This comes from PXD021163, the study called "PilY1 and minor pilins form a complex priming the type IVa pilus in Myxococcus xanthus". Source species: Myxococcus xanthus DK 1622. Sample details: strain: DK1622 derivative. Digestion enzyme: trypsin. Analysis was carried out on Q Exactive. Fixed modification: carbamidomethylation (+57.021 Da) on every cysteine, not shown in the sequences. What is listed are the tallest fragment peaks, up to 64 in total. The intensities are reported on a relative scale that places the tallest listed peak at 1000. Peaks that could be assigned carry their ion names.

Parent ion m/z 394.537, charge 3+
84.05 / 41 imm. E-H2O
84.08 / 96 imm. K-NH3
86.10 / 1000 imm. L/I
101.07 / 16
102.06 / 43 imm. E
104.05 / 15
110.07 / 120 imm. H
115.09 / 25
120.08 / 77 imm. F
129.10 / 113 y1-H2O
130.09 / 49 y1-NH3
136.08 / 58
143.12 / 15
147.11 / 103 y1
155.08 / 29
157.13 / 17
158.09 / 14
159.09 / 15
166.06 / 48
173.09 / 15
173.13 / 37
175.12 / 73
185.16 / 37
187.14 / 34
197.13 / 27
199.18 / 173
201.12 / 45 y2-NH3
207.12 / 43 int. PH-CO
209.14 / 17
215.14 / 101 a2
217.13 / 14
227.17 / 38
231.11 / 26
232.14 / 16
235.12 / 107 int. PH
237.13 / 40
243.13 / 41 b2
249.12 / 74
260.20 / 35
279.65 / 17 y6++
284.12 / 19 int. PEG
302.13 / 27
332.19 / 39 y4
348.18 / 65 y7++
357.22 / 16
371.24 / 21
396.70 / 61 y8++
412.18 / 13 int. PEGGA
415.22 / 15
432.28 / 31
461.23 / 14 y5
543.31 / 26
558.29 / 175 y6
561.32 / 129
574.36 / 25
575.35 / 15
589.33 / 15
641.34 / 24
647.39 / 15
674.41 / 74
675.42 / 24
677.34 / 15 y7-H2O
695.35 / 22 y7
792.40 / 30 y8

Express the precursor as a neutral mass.
A neutral mass of 1180.589 Da follows from (m/z − 1.00728) × 3.

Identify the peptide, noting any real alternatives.
  IEFPHPEGGAK | 99%

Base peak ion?
The peak at m/z 86.10 comes from imm. L/I, that is, the immonium ion of leucine or isoleucine.